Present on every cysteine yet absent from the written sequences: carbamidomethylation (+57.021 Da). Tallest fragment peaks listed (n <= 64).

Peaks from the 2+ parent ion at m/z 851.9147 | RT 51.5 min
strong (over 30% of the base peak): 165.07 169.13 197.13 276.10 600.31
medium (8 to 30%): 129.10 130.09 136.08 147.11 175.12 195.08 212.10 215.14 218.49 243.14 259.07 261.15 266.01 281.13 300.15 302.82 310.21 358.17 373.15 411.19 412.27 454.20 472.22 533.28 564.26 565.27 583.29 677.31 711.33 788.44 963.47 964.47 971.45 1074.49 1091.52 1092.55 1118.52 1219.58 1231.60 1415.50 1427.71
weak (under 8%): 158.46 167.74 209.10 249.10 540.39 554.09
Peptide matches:
#1 M[Oxidation]QPVIFAGDQPGANNK (prob. 0.99)
Calculated monoisotopic mass: 1701.8145 Da
Error: +0.2 ppm
Share of listed intensity explained: 40%
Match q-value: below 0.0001
Taxon: Proteus mirabilis
Peaks accounted for: [(129.10, "y1-H2O"), (130.09, "y1-NH3"), (147.11, "y1"), (212.10, "b2-CH4SO"), (259.07, "b2-NH3"), (261.15, "y2"), (276.10, "b2"), (310.21, "internal PVI"), (358.17, "y3-NH3"), (373.15, "b3"), (454.20, "b4-H2O"), (472.22, "b4"), (583.29, "y6-NH3"), (600.31, "y6"), (711.33, "y7-NH3"), (971.45, "y10"), (1118.52, "y11"), (1231.60, "y12"), (1427.71, "y14")]

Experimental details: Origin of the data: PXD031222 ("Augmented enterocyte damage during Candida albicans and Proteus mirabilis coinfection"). The study's record names Candida albicans and Proteus mirabilis HI4320. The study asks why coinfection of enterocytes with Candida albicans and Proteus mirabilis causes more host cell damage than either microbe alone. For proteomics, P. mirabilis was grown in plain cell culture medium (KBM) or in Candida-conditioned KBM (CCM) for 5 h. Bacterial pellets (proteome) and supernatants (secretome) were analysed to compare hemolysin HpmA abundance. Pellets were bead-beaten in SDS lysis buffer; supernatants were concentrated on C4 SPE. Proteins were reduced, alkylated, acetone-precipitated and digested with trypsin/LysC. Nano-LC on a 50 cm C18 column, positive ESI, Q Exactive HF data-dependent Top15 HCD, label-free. Sample conditions: strain: HI4320; medium: KBM cell culture medium; treatment: none (unconditioned medium); time: 5 h. enzyme=trypsin. Spectra from Q Exactive HF.